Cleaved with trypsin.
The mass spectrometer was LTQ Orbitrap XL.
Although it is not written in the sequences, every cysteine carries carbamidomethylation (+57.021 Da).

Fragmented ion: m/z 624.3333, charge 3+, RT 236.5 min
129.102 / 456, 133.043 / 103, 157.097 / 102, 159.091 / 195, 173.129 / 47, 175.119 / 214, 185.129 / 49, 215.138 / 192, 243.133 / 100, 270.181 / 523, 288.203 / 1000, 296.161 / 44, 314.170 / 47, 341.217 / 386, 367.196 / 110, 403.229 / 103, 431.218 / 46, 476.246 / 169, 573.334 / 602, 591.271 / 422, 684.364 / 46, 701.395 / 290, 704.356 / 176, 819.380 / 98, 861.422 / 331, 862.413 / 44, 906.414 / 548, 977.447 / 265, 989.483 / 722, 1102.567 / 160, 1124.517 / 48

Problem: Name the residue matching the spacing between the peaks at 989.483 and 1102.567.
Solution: A residue mass of 113.084, that of leucine or isoleucine (L/I), matches the observed gap of 113.084.

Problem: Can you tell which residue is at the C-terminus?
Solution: Arginine (R)

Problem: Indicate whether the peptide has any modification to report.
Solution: No modifications to list.

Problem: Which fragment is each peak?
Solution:
y1 +R	175.119
y2 +L	288.203
y3 +D	403.229
y5 +GL	573.334
y6 +Q	701.395
y7 +C	861.422
y7(2+)	431.218
y9 +GA	989.483
y10 +L	1102.567
b2 +GV	157.097
b3 +L	270.181
b4 +A	341.217
y6-NH3	684.364
a2	129.102
int(LA)	185.129
int(IE-CO)	215.138
int(IE)	243.133
int(AIE-H2O)	296.161
int(AIE)	314.170
immonium C(cam)	133.043
immonium W	159.091

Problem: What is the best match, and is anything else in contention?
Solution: GVLAIEWLGACQGLDLR
Confidence: 0.99
Competing matches: none in contention

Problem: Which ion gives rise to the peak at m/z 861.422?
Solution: Assignment for m/z 861.422: y7, i.e. the last 7 residues (CQGLDLR), charge 1+.

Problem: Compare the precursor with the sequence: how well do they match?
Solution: The deviation from the calculated m/z of 624.3330 is +0.5 ppm.

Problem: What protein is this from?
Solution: Histidine ammonia-lyase (hutH, Q88CZ7), residues 437 to 453.

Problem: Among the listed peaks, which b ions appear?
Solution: b2, b3 and b4.